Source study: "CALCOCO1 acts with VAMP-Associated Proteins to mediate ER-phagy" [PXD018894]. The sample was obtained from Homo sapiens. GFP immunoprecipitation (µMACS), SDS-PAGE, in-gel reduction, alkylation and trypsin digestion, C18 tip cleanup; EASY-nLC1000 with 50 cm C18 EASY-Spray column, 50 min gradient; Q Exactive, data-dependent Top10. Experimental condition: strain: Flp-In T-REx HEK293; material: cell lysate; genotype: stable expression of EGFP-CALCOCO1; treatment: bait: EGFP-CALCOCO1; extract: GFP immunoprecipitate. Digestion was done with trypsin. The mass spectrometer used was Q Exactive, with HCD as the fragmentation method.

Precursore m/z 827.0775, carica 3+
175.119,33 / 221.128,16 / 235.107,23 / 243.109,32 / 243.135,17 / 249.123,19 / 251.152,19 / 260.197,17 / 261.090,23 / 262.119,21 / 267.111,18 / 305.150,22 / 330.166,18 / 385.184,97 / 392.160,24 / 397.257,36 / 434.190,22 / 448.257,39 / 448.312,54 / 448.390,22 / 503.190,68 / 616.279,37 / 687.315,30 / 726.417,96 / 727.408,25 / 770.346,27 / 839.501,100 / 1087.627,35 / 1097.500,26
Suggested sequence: M[Dioxidation]PNQIATLDFNDTFLSIEHLK - 0.40
Peak assignments: y2+ = 260.197, y3+ = 397.257, y6+ = 726.417, y7+ = 839.501, y9+ = 1087.627, b2+ = 261.090, b4+ = 503.190, b5+ = 616.279, b6+ = 687.315, b7-H2O+ = 770.346, int(TF-CO) = 221.128, int(NQ) = 243.109, int(IE) = 243.135, int(TF) = 249.123, int(HL) = 251.152, int(FN) = 262.119, int(EH) = 267.111, int(TLD) = 330.166